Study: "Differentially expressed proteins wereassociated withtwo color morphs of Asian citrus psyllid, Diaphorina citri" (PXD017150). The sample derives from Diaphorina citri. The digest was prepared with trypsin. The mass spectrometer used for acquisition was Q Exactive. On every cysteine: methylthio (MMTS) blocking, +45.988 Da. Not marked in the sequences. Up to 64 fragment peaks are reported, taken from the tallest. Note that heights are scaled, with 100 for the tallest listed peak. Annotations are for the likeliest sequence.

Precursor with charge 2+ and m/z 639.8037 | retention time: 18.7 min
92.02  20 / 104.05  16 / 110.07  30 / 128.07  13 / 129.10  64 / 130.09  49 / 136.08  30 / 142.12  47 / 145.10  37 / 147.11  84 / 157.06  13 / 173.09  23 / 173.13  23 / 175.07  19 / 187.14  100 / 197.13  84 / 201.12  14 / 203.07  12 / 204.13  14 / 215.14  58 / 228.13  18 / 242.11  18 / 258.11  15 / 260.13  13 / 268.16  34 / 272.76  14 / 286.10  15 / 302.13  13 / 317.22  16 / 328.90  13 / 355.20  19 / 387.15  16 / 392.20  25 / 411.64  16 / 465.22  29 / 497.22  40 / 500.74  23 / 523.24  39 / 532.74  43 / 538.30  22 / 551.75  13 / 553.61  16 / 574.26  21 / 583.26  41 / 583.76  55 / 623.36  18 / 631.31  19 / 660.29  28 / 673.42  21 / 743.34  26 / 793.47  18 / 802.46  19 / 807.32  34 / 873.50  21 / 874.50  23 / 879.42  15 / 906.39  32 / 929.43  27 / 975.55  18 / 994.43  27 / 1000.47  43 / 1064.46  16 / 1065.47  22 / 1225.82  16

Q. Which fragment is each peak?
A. 104.05 [imm M], 110.07 [imm H], 129.10 [y1-H2O], 130.09 [y1-NH3], 145.10 [int(TA-CO)], 147.11 [y1], 173.09 [int(TA)], 187.14 [a2], 197.13 [b2-H2O], 215.14 [b2], 268.16 [b3-H2O], 355.20 [b4-H2O], 392.20 [y4], 465.22 [y9-CH4SO^2], 497.22 [y9^2], 500.74 [y10-CH4SO^2], 523.24 [y5], 532.74 [y10^2], 574.26 [y11-H2O^2], 583.26 [y11^2], 583.76 [y11^2 13C], 660.29 [y6], 743.34 [y7-CH4SO], 807.32 [y7], 906.39 [y8], 929.43 [y9-CH4SO], 1000.47 [y10-CH4SO], 1064.46 [y10]

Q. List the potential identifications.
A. ITASVM(ox)HMGGMK
Confidence: very strong

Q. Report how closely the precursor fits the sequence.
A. The calculated m/z is 639.8038, so the error is -0.1 ppm.